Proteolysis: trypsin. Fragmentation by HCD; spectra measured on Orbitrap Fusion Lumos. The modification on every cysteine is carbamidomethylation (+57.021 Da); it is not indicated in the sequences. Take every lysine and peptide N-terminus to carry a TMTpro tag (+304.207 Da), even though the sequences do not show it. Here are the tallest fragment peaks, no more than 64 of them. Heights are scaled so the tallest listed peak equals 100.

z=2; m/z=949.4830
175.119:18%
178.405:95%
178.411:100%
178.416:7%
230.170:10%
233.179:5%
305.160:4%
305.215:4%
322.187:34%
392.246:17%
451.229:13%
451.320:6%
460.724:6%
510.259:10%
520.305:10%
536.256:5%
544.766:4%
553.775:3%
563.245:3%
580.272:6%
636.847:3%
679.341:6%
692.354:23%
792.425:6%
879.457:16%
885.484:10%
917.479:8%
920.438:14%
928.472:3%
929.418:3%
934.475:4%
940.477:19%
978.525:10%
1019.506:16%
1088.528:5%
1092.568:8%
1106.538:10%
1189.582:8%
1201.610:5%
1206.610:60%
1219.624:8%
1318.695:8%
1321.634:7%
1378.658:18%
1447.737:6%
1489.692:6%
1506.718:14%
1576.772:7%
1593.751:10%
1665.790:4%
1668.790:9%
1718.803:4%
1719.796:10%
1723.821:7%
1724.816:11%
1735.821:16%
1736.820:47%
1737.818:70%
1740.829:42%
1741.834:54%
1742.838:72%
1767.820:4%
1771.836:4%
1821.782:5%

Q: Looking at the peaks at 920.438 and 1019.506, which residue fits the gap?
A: The gap amounts to 99.068; the matching residue is valine (V) at residue mass 99.068.

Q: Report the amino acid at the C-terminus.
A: R, arginine.

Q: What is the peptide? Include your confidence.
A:
  SQGDNNVSLVEEFR (prob. 99%)

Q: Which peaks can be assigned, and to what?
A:
mz,ion
175.119,y1
305.160,y2-NH3
305.215,tag ion
322.187,y2
392.246,b1
451.229,y3
520.305,b2
563.245,y4-NH3
580.272,y4
679.341,y5
692.354,b4
792.425,y6
879.457,y7
920.438,b6
940.477,prec-H2O++
978.525,y8
1019.506,b7
1088.528,b8-H2O
1092.568,y9
1106.538,b8
1189.582,y10-NH3
1201.610,b9-H2O
1206.610,y10
1219.624,b9
1318.695,b10
1321.634,y11
1378.658,y12
1447.737,b11
1489.692,y13-NH3
1506.718,y13
1576.772,b12

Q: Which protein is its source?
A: Ubiquitin carboxyl-terminal hydrolase 3 (USP3, Q9Y6I4), residues 210 to 223.